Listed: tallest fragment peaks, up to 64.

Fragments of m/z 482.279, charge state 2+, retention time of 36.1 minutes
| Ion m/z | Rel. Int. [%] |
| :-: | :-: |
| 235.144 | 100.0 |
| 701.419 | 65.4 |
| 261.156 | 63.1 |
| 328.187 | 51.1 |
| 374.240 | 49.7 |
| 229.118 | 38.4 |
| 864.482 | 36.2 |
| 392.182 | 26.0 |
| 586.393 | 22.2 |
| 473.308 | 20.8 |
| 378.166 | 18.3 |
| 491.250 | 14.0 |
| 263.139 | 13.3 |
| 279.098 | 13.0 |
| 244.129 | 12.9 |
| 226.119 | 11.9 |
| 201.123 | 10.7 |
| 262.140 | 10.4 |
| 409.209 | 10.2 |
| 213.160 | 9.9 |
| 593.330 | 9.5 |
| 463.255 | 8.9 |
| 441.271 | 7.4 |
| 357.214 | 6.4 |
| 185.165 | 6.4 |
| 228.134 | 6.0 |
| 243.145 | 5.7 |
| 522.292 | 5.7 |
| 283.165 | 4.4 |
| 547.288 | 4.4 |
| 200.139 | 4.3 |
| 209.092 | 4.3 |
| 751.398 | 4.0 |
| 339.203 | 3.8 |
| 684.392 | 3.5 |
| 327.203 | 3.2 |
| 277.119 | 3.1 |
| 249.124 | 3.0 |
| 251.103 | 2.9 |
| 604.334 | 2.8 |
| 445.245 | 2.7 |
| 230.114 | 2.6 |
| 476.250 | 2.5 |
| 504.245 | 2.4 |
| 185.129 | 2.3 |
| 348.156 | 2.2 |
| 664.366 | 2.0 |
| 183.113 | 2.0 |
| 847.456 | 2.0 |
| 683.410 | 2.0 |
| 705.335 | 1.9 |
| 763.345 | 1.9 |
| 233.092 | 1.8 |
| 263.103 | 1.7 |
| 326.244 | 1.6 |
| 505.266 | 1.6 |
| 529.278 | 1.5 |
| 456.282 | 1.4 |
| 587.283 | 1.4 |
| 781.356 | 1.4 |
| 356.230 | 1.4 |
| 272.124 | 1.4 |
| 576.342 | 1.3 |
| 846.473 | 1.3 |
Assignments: internal LV-CO = 185.17; internal IN-CO = 200.14; internal DL-CO = 201.12; internal LV = 213.16; internal IN = 228.13; internal DL = 229.12; a2+ = 235.14; y2-H2O+ = 243.15; y2-NH3+ = 244.13; internal YD-CO = 251.10; y2+ = 261.16; b2+ = 263.14; internal YD = 279.10; internal LVI = 326.24; internal VIN = 327.20; internal DLV = 328.19; y3-H2O+ = 356.23; y3-NH3+ = 357.21; y3+ = 374.24; b3+ = 378.17; internal YDL = 392.18; internal DLVI = 441.27; y4-NH3+ = 456.28; a4+ = 463.26; y4+ = 473.31; b4+ = 491.25; y5+ = 586.39; y6-H2O+ = 683.41; y6-NH3+ = 684.39; y6+ = 701.42; y7-H2O+ = 846.47; y7-NH3+ = 847.46; y7+ = 864.48
Candidates:
* VYDLVINK - confident, 99%
Modifications: none
Formula: C45H74N10O13
Calculated mass: 962.5437 Da
Neutral mass: 962.543 Da
Order not shown by the fragments: N7-K8

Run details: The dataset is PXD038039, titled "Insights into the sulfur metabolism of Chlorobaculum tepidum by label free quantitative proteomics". The biological source of the sample is Chlorobaculum tepidum TLS. Sample details: material: extracellular sulfur globules; time: 20 hours post incubation. Proteins were proteolysed with trypsin. Spectra were acquired by HCD fragmentation.